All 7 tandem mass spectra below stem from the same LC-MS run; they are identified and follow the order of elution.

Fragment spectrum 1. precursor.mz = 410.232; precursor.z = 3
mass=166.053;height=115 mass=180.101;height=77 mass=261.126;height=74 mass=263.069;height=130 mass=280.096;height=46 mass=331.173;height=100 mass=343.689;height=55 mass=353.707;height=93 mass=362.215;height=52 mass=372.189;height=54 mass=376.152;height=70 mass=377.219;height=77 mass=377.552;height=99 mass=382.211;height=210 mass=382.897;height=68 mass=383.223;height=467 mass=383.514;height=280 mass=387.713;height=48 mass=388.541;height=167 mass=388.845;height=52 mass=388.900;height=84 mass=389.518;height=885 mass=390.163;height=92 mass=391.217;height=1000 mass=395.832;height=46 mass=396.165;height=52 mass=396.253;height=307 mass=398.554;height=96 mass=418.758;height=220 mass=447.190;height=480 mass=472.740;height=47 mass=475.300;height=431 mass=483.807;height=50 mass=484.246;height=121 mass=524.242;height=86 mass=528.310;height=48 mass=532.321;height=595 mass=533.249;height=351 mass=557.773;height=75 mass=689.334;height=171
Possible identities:
- KPRNVQILNM[+15.9949] (fairly high, 90%)
Annotated peaks: 166.053 is y1+; 280.096 is y2+; 362.215 is b6++; 418.758 is b7++; 475.300 is b8++; 532.321 is b9++; 263.069 is y2-NH3+; 376.152 is y3-NH3+; 353.707 is b6-NH3++; 388.900 is precursor-CH4SO+++

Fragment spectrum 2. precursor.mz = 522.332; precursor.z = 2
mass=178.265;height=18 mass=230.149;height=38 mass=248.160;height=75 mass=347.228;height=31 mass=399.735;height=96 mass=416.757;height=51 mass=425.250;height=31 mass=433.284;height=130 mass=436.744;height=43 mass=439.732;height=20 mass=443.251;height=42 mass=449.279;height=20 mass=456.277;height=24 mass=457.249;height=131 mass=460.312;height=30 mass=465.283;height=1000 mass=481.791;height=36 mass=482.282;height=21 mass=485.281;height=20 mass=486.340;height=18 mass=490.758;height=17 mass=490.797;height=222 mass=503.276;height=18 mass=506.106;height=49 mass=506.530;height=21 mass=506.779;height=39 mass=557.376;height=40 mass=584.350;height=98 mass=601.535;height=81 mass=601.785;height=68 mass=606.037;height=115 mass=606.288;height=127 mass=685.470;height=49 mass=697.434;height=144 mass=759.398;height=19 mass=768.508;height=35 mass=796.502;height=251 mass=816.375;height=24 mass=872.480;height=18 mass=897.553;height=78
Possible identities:
- RSQLVLVTK (high, 99%)
Annotated peaks: 248.160 is y2+; 347.228 is y3+; 460.312 is y4+; 485.281 is b4+; 584.350 is b5+; 697.434 is b6+; 796.502 is b7+; 897.553 is b8+; 449.279 is b8++; 230.149 is y2-H2O+; 768.508 is a7+

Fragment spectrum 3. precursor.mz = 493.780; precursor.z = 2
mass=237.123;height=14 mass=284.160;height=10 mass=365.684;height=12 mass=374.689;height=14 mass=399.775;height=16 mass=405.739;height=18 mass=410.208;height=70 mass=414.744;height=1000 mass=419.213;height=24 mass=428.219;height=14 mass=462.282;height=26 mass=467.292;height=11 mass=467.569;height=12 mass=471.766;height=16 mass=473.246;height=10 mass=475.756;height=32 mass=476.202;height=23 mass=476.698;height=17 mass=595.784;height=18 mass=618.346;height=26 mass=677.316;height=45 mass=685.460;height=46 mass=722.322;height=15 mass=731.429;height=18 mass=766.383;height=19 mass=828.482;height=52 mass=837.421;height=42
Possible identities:
- GTPLETIQK (fairly high, 90%)
Annotated peaks: 618.346 is y5+; 731.429 is y6+; 828.482 is y7+; 414.744 is y7++; 405.739 is y7-H2O++

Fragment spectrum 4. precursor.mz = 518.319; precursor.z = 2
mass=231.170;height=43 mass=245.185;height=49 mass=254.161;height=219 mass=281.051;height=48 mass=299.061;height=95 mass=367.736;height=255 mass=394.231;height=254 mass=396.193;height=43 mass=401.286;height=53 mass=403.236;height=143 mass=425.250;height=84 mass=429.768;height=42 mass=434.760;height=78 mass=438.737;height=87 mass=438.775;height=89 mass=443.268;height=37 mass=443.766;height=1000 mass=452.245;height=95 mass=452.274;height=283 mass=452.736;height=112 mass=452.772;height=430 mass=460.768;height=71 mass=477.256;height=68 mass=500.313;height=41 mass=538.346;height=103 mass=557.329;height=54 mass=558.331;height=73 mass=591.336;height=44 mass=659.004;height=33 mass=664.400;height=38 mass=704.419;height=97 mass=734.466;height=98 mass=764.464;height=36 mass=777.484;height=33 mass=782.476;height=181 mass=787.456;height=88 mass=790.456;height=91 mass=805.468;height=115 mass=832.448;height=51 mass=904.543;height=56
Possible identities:
- RPHTVLTVI (high, 98%)
Annotated peaks: 231.170 is y2+; 782.476 is y7+; 254.161 is b2+; 591.336 is b5+; 704.419 is b6+; 805.468 is b7+; 403.236 is b7++; 904.543 is b8+; 452.772 is b8++; 764.464 is y7-H2O+; 787.456 is b7-H2O+; 394.231 is b7-H2O++; 443.766 is b8-H2O++

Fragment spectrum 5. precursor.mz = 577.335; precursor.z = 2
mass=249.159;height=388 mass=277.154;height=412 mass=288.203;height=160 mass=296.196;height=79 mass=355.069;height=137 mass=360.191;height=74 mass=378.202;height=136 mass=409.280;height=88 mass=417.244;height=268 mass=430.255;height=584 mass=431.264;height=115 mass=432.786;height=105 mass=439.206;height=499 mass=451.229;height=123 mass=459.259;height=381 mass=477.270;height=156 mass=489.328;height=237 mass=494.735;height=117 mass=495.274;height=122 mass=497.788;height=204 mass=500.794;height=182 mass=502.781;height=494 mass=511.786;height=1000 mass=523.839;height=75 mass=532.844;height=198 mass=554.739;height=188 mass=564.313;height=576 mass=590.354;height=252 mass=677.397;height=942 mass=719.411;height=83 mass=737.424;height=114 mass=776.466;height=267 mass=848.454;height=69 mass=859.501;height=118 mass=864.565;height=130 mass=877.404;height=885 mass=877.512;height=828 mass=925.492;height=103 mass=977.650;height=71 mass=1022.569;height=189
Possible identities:
- IYTVLFERL (high, 99%)
Annotated peaks: 288.203 is y2+; 417.244 is y3+; 564.313 is y4+; 677.397 is y5+; 776.466 is y6+; 877.512 is y7+; 277.154 is b2+; 378.202 is b3+; 477.270 is b4+; 590.354 is b5+; 737.424 is b6+; 1022.569 is b8+; 511.786 is b8++; 859.501 is y7-H2O+; 430.255 is y7-H2O++; 360.191 is b3-H2O+; 459.259 is b4-H2O+; 719.411 is b6-H2O+; 848.454 is b7-H2O+; 502.781 is b8-H2O++; 249.159 is a2+

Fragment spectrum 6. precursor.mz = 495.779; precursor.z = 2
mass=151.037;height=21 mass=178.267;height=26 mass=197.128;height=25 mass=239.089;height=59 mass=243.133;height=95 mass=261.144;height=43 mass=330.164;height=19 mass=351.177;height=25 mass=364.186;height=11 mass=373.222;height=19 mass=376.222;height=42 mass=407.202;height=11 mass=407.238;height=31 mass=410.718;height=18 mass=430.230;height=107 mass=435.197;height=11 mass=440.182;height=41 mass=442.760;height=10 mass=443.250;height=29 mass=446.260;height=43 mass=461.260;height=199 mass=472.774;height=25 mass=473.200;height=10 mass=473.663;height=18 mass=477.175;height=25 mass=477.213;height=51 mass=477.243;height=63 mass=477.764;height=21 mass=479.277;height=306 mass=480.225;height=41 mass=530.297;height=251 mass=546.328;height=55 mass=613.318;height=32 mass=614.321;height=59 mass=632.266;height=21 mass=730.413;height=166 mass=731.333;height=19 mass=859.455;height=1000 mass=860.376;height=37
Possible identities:
- VPYGLSLEI (high, 98%)
Annotated peaks: 261.144 is y2+; 461.260 is y4+; 197.128 is b2+; 530.297 is b5+; 730.413 is b7+; 859.455 is b8+; 243.133 is y2-H2O+; 443.250 is y4-H2O+; 330.164 is int(SLE)

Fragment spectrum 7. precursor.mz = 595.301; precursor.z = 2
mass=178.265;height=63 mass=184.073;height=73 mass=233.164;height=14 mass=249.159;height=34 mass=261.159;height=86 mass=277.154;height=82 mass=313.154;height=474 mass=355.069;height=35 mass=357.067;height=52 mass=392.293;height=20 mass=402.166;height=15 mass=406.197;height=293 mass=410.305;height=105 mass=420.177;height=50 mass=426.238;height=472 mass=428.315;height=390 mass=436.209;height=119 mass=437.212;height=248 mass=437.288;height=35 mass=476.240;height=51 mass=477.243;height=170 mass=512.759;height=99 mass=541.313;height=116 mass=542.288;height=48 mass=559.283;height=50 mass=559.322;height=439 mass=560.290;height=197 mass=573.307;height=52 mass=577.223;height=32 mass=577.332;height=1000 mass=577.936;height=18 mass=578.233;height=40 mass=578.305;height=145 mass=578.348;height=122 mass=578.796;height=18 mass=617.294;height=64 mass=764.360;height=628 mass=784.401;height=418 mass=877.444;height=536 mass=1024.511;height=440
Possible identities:
- IYEPNFIFF (high, 99%)
Annotated peaks: 313.154 is y2+; 426.238 is y3+; 573.307 is y4+; 784.401 is y6+; 277.154 is b2+; 406.197 is b3+; 617.294 is b5+; 764.360 is b6+; 877.444 is b7+; 1024.511 is b8+; 249.159 is a2+; 233.164 is int(FI-CO); 261.159 is int(FI)

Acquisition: The sample originates from Homo sapiens. Conditions of this sample: extract: HLA ligand immunoaffinity purification; method: Orbitrap Fusion Lumos DDA. The peptides went into the measurement without being digested by a protease. Peptide fragmentation: CID.